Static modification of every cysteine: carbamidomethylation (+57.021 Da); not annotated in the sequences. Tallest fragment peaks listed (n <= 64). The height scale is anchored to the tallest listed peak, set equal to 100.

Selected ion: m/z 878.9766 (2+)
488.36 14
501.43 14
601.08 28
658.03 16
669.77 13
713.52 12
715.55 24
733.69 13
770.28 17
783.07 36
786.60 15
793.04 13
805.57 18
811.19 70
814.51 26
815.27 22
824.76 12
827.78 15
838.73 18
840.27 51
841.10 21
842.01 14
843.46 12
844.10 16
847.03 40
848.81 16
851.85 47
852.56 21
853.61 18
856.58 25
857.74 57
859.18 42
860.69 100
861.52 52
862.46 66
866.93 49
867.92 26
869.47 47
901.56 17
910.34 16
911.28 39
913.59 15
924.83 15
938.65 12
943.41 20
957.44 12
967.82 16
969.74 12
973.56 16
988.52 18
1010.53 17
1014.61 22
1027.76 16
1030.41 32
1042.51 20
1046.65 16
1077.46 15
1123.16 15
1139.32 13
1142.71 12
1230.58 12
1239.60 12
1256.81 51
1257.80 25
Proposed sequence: GQSEVGGQTVVVQEIVK
Chance of being right: 0.99
Mods: none; Chemical formula: C75H129N21O27; Theoretical neutral mass: 1755.9367 Da; Mass error: +1.1 ppm; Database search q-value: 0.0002; Measured neutral mass: 1755.939 Da
Fragment assignments:
- y12, 1256.81
- y7, 814.51
- y12 M+1, 1257.80
- y6, 715.55
- y9, 1014.61
- b11, 1042.51
- b10, 943.41
- y8, 913.59
- y15++, 786.60
- y4, 488.36
- b5, 501.43
- y10, 1142.71

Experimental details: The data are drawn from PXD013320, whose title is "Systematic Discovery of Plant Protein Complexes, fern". Source organism: Ceratopteris richardii. Sample details: run type: fraction series; material: frond extract; extract: native extract, size exclusion chromatography. Digested with trypsin. Note that the instrument was Orbitrap Fusion. MS2 resolution: low (0.5 m/z tolerance).